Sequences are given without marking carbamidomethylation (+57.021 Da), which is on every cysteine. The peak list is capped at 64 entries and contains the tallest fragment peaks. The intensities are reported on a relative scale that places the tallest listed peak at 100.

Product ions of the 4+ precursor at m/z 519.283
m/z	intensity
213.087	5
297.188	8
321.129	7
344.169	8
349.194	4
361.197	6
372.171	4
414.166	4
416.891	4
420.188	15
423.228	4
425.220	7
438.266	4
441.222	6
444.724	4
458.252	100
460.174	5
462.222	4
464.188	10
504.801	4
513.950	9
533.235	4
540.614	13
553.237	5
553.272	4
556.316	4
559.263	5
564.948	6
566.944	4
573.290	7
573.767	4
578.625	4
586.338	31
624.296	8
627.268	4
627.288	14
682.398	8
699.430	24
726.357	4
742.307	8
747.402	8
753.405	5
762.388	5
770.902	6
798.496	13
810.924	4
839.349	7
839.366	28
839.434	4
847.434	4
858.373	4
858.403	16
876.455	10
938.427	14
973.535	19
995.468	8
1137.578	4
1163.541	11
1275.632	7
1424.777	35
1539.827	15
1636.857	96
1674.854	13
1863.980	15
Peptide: LPLNPN[Deamidated]GRPNSDVLKPWR
Posterior probability: 0.90
Lower-ranked matches: -
Mods: deamidation on N6
Matched intensity: 49%
Bonds covered: 8 of 17
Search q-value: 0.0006
Protein: site-specific DNA-methyltransferase (adenine-specific) (CCNA_00869, A0A0H3C6H9)
Organism: Caulobacter vibrioides
Measured neutral mass: 2073.103 Da
Fragment matches: 213.087 [int(PN[Deamidated])], 344.169 [y2-17], 361.197 [y2], 423.228 [b8-18^2], 438.266 [b4], 441.222 [y3-17], 458.252 [y3], 586.338 [y4], 682.398 [y5-17], 699.430 [y5], 798.496 [y6], 1424.777 [y12], 1636.857 [y14], 1863.980 [y16]

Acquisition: The sample material stems from Caulobacter vibrioides NA1000. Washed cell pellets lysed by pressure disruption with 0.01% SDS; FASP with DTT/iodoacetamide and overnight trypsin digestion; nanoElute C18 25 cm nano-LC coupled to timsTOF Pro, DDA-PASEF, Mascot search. Sample conditions: strain: NA1000; material: whole cells. The digest was prepared with trypsin. The mass spectrometer was timsTOF Pro.